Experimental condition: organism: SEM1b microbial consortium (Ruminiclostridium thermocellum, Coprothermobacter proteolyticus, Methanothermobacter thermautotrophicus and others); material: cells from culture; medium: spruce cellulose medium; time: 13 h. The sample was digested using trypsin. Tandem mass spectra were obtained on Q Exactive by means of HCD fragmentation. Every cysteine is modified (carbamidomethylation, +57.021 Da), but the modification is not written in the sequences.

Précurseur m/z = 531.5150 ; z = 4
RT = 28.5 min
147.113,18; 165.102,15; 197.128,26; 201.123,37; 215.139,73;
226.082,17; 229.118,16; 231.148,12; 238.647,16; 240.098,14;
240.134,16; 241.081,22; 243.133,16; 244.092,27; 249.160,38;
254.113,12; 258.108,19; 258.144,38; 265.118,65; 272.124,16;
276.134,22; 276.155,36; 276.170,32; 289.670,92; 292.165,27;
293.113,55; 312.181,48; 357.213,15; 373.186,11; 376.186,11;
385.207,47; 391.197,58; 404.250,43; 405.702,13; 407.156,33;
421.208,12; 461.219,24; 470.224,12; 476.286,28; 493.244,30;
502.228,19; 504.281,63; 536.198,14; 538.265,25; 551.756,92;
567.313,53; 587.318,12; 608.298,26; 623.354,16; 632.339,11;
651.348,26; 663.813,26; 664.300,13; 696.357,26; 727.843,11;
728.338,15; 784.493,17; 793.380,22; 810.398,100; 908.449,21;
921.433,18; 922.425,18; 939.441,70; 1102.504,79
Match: FKDIFQEIYENEYKEK (secure, 99%)
Molecular formula: C99H143N21O31; Calculated mass: 2122.0259 Da; Matched intensity: 74%; Bond coverage: 13 of 15; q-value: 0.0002; Source protein: Isocitrate dehydrogenase [NADP] (Cthe_0285, A3DC45); Position in protein: 221-236; Organism: Acetivibrio thermocellus
Ions assigned:
| m/z | ion |
|---|---|
| 147.113 | y1 |
| 201.123 | DI-CO internal |
| 215.139 | EI-CO internal |
| 226.082 | EN-H2O internal |
| 229.118 | DI internal |
| 240.098 | QE-H2O internal |
| 243.133 | EI internal |
| 244.092 | EN internal |
| 258.108 | QE internal |
| 258.144 | y2-H2O |
| 265.118 | YE-CO internal |
| 276.134 | FQ internal |
| 276.155 | y2 |
| 276.170 | b2 |
| 292.165 | YK internal |
| 293.113 | YE internal |
| 357.213 | KDI internal |
| 373.186 | b3-H2O |
| 376.186 | DIF internal |
| 391.197 | b3 |
| 404.250 | y3 |
| 405.702 | y6 2+ |
| 407.156 | YEN internal |
| 421.208 | EYK internal |
| 461.219 | y7-H2O 2+ |
| 470.224 | y7 2+ |
| 476.286 | a4 |
| 504.281 | b4 |
| 536.198 | YENE internal |
| 551.756 | y8 2+ |
| 567.313 | y4 |
| 608.298 | y9 2+ |
| 623.354 | a5 |
| 651.348 | b5 |
| 663.813 | y10-H2O 2+ |
| 664.300 | y10-NH3 2+ |
| 696.357 | y5 |
| 727.843 | y11-H2O 2+ |
| 728.338 | y11-NH3 2+ |
| 810.398 | y6 |
| 908.449 | b7 |
| 921.433 | y7-H2O |
| 939.441 | y7 |
| 1102.504 | y8 |